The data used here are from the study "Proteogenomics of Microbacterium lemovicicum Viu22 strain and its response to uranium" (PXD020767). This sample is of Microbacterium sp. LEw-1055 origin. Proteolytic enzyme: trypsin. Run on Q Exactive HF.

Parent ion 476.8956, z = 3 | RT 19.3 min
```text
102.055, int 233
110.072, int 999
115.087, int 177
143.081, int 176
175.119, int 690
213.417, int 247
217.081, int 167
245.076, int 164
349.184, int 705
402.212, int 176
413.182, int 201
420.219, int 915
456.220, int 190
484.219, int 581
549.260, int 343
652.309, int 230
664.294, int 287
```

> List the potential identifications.
STSHAPALDEASSR (confidence 99%)

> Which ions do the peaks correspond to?
175.119 y1; 349.184 y3; 420.219 y4; 549.260 y5; 664.294 y6; 413.182 b4; 484.219 b5; 652.309 b7; 402.212 y4-H2O; 456.220 a5; 217.081 int DE-CO; 245.076 int DE; 102.055 Imm-E; 110.072 Imm-H

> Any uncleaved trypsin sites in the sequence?
No missed cleavages.

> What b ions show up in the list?
b4, b5 and b7.